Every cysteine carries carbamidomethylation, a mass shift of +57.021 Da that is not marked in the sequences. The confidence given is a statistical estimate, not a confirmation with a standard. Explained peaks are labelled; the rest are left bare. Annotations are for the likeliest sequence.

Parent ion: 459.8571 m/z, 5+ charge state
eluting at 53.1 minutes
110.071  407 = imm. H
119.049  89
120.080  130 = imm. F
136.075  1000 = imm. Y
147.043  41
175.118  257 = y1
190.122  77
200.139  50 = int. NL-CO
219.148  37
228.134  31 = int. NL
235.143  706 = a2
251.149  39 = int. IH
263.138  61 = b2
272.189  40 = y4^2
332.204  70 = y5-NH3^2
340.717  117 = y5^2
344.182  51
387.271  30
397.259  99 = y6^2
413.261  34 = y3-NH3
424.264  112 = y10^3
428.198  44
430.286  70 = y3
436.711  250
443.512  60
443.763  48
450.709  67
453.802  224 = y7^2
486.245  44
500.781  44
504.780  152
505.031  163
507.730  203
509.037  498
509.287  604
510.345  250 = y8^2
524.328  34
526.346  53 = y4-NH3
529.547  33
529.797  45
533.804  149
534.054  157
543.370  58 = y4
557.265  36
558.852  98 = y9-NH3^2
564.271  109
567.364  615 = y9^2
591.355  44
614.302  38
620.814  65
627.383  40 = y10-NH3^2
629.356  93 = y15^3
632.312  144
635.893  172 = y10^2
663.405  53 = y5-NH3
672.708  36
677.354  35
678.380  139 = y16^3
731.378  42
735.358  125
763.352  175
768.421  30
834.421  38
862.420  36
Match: YVFDRVNMHNLLIHLVRR - 0.99
Modifications: none | Formula: C104H167N33O24S | Error: -4.0 ppm | Explained intensity: 56% | Species: Homo sapiens | Measured neutral mass: 2294.249 Da

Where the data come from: The analysed material came from Homo sapiens. The peptides come from proteins digested with trypsin. How were the ions fragmented? By HCD.